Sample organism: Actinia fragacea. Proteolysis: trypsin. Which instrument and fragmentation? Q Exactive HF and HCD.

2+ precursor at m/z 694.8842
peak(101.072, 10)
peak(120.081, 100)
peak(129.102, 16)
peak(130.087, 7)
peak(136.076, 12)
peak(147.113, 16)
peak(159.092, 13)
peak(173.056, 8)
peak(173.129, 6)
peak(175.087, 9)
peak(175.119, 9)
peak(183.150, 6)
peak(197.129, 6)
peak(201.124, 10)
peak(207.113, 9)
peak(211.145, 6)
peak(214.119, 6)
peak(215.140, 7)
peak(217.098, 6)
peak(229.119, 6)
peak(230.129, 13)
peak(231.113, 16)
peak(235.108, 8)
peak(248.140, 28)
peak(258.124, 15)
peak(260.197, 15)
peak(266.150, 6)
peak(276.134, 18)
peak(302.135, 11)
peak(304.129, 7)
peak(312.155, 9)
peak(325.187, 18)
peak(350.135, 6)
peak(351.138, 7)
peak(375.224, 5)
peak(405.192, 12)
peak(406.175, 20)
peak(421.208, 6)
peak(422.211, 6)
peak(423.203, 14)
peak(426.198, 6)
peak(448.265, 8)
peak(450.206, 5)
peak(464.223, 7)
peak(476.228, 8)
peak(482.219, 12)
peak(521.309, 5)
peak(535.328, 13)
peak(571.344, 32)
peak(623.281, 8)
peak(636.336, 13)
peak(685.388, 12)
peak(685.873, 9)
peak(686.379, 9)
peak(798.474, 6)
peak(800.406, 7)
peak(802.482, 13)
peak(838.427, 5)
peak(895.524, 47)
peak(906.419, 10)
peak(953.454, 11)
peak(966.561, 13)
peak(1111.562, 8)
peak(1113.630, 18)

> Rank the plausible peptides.
QFFAPLNPVDIK
Confidence: confident, 99%

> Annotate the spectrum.
120.081 [immonium F] | 895.524 [y_8] | 571.344 [y_5] | 248.140 [a_2] | 406.175 [b_3-17] | 1113.630 [y_10] | 276.134 [b_2] | 325.187 [internal PLN] | 129.102 [y_1-18] | 147.113 [y_1] | 258.124 [b_2-18] | 260.197 [y_2] | 423.203 [b_3] | 966.561 [y_9] | 636.336 [internal PLNPVD] | 405.192 [b_3-18] | 685.388 [y_6] | 201.124 [internal DI-28] | 101.072 [a_1] | 686.379 [precursor-18^2 M+1] | 312.155 [internal PVD] | 685.873 [precursor-18^2] | 448.265 [y_8^2] | 476.228 [b_4-18] | 1111.562 [b_10-18] | 800.406 [b_7-18] | 130.087 [y_1-17] | 211.145 [internal PL] | 183.150 [internal PL-28] | 229.119 [internal DI] | 197.129 [internal PV] | 426.198 [internal NPVD] | 798.474 [y_7] | 375.224 [y_3] | 521.309 [internal PLNPV]

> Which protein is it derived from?
Heterogeneous nuclear ribonucleoprotein F-like isoform X1 (LOC116303941, A0A6P8IT77, Actinia tenebrosa), residues 341 to 352.

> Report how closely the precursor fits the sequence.
That is an error of +2.8 ppm, since the calculated m/z is 694.8823.